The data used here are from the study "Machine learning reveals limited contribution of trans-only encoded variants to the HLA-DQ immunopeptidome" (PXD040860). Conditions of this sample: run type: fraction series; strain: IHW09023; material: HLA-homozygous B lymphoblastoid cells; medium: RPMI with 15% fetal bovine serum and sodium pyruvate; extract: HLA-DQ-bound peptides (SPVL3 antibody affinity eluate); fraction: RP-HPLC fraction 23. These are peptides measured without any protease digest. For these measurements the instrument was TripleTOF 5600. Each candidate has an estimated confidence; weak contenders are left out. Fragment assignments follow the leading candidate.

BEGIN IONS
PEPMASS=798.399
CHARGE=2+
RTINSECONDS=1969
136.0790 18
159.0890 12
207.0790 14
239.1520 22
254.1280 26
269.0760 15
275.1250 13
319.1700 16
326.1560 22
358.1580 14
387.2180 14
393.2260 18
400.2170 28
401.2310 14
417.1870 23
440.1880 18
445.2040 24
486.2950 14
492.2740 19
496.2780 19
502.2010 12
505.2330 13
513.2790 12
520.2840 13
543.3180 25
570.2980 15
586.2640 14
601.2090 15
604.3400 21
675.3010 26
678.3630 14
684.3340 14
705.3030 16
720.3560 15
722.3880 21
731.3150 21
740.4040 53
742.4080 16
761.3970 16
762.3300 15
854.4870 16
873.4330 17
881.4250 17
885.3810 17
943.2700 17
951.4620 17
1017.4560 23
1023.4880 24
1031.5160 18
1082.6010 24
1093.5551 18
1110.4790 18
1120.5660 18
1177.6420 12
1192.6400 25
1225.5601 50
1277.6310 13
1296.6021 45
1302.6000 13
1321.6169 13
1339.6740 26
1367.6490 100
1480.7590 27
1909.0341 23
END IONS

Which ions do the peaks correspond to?
b6 761.40, b8 1023.49, b9 1110.48, b10 1225.56, b11 1296.60, b12 1367.65, b12(2+) 684.33, b13 1480.76, b12-H2O(2+) 675.30

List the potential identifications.
DTQFLRFDSDAAIP
Estimated confidence: 0.99

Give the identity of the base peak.
Peak m/z 1367.6490 -> b12: the first 12 residues (DTQFLRFDSDAA), charge 1+.

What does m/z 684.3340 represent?
m/z 684.3340 is labelled b12(2+), which refers to the first 12 residues (DTQFLRFDSDAA), charge 2+.

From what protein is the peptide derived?
HLA class I histocompatibility antigen, alpha chain F (HLA-F, P30511), residues 51 to 64.